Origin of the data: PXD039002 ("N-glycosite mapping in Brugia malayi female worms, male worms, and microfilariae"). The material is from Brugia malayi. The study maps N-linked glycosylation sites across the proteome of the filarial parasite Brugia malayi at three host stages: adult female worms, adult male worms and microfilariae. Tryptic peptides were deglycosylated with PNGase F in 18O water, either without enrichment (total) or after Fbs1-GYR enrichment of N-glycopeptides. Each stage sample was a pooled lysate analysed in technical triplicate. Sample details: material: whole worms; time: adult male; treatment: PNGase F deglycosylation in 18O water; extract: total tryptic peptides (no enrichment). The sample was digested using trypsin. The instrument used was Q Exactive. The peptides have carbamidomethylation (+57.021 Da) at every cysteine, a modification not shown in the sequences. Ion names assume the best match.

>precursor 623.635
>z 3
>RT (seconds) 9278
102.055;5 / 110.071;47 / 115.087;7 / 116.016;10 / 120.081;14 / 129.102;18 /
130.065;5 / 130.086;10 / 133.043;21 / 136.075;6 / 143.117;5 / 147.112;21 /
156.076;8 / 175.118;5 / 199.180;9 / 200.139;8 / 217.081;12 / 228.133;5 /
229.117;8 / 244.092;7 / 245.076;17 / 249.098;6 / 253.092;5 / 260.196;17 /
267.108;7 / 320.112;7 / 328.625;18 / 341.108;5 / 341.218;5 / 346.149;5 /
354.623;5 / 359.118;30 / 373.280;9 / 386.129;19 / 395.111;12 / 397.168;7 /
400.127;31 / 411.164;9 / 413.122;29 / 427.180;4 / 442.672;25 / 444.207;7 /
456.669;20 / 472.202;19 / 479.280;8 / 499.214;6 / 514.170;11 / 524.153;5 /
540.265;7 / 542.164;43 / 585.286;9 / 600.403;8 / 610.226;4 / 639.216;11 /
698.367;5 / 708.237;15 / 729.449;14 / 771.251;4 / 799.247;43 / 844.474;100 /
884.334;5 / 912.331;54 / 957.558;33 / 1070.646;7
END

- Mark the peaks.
  y1 +K at 147.112, y2 +L at 260.196, y3 +L at 373.280, y5 +NL at 600.403, y6 +E at 729.449, y7 +D at 844.474, y8 +I at 957.558, y8^2+ at 479.280, y9 +L at 1070.646, b3 +CDH at 413.122, b4 +E at 542.164, b5 +P at 639.216, b5^2+ at 320.112, b6 +C at 799.247, b6^2+ at 400.127, b7 +L at 912.331, b7^2+ at 456.669, y1-H2O at 129.102, y1-NH3 at 130.086, b3-H2O at 395.111, b4-H2O at 524.153, a1 at 133.043, a4 at 514.170, a6 at 771.251, a7 at 884.334, internal NL-CO at 200.139, internal DE-CO at 217.081, internal NL at 228.133, internal ID at 229.117, internal EN at 244.092, internal DE at 245.076, internal HE-H2O at 249.098, internal DH at 253.092, internal HE at 267.108, internal DEN-H2O at 341.108, internal NLL at 341.218, internal DEN at 359.118, internal IDEN at 472.202, E immonium at 102.055, H immonium at 110.071

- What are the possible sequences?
  1. CDHEPCLIDENLLLK (99%)

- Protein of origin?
  Papain family cysteine protease containing protein (A0A8L7T363), residues 121 to 135 (not unique: other genes encoding it, 1).

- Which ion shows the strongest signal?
  What appears at m/z 844.474 is y7, namely the last 7 residues (DENLLLK), charge 1+.

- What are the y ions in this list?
  y1, y2, y3, y5, y6, y7, y8 and y9.